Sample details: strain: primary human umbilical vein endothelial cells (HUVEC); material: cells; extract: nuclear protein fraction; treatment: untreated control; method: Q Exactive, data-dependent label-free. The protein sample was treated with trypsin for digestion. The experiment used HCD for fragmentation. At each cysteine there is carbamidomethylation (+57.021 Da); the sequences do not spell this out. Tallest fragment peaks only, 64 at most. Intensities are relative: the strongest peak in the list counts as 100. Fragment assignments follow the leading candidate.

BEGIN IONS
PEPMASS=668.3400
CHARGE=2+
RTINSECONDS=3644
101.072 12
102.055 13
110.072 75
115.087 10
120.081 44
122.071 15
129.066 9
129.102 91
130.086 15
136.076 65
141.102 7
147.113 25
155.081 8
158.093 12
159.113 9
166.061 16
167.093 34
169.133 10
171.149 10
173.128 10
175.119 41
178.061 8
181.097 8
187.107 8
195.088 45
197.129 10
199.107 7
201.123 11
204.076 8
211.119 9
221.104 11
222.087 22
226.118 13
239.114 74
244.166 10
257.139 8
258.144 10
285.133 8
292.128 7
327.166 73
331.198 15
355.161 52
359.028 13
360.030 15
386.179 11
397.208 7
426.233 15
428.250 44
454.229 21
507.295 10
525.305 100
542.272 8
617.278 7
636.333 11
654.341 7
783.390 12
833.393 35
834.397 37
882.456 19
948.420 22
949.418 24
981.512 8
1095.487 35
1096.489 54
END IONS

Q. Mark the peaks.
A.
y1 147.113
y3 331.198
y4 428.250
y5 525.305
y6 654.341
y7 783.390
y8 882.456
y9 981.512
b4 355.161
b5 454.229
y1-H2O 129.102
y1-NH3 130.086
y5-H2O 507.295
y6-H2O 636.333
a4 327.166
a5 426.233
immonium Q 101.072
immonium E 102.055

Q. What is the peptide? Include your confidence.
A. [Gln->pyro-Glu]-QSGVVVEEPPPSK
P(correct): 0.90

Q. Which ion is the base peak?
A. What appears at m/z 525.305 is y5, namely the last 5 residues (PPPSK), charge 1+.

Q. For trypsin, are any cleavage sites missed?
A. No missed sites.

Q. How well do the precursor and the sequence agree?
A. Using the theoretical m/z of 668.3432, one obtains an error of -4.7 ppm.

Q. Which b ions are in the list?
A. b4 and b5.